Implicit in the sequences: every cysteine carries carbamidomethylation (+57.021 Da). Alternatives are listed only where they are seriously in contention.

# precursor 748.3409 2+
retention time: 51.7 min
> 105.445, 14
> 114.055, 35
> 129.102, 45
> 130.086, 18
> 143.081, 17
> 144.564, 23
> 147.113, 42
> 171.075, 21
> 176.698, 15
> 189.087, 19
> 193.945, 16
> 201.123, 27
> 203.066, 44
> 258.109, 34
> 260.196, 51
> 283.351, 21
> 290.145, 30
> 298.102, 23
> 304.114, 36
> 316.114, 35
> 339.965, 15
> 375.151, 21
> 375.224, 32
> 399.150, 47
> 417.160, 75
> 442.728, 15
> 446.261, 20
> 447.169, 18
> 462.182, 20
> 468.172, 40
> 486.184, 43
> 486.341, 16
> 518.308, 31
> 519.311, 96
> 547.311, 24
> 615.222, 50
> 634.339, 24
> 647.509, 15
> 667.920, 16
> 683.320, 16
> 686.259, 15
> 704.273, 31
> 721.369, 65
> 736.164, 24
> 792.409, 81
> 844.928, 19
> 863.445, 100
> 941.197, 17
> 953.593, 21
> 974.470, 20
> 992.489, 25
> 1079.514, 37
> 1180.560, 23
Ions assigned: 147.113: y1; 260.196: y2; 375.224: y3; 446.261: y4; 547.311: y5; 634.339: y6; 721.369: y7; 792.409: y8; 863.445: y9; 992.489: y10; 1079.514: y11; 1180.560: y12; 114.055: b1; 316.114: b3; 417.160: b4; 704.273: b7; 129.102: y1-H2O; 130.086: y1-NH3; 974.470: y10-H2O; 298.102: b3-H2O; 399.150: b4-H2O; 486.184: b5-H2O; 615.222: b6-H2O; 686.259: b7-H2O; 143.081: internal AA; 171.075: internal TS-H2O; 189.087: internal TS; 203.066: internal SD; 304.114: internal SDT; 375.151: internal STAD
Interpretation: (ac)-ASDTSEAASSTADLK 99%
Modified residues: acetylation on the N-terminus | Error: -0.9 ppm | Bonds covered: 13 of 14 | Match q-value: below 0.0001 | From protein: Ubiquitin-like modifier-activating enzyme ATG7 (ATG7, E6ZFB8) | Location: 2-16 | Measured neutral mass: 1494.667 Da | Order not shown by the fragments: S2-D3

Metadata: The specimen is from Dicentrarchus labrax. Recorded for this sample: material: liver; time: 85 days of feeding. The proteins underwent trypsin digestion. The mass spectrometer used for acquisition was Q Exactive.